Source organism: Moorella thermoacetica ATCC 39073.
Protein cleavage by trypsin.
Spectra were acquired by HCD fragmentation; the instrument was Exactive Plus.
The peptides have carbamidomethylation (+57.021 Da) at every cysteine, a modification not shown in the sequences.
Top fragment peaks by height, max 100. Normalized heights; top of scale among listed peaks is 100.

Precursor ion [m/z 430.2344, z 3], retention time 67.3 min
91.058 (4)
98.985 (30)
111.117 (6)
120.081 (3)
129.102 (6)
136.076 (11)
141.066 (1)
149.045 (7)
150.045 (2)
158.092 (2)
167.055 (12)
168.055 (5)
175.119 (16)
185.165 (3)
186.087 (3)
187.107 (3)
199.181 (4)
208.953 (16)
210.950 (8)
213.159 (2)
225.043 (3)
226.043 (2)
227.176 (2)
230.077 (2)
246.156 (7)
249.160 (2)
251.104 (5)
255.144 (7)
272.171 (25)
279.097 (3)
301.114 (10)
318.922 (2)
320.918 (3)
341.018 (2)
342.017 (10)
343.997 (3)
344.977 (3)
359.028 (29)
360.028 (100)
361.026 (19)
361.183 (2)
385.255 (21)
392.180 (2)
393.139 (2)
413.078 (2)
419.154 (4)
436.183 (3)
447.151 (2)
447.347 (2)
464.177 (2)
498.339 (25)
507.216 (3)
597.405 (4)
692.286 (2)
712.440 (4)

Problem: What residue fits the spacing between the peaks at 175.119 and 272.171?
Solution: Difference 97.052, in line with proline (P) (residue mass 97.053).

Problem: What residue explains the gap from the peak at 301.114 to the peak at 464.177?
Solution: The distance between the peaks is 163.063, which fits the residue mass of tyrosine (Y), 163.063.

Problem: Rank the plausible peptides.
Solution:
  ANDYLDVLIPR (very high)

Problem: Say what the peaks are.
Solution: 136.076 Imm-Y, 158.092 a2, 175.119 y1, 186.087 b2, 255.144 y2-17, 272.171 y2, 301.114 b3, 385.255 y3, 392.180 internal DYL, 393.139 internal NDY, 436.183 a4, 447.151 b4-17, 464.177 b4, 498.339 y4, 597.405 y5, 692.286 b6, 712.440 y6

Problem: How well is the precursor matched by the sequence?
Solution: The calculated value is m/z 430.2347, and the resulting error is -0.7 ppm.

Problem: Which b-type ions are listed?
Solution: b2, b3, b4 and b6.

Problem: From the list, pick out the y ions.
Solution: y1, y2, y3, y4, y5 and y6.

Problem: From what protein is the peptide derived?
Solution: Gamma-glutamyl phosphate reductase (proA, Q2RKZ6), residues 195 to 205; the same sequence is also encoded elsewhere (other genes: 1).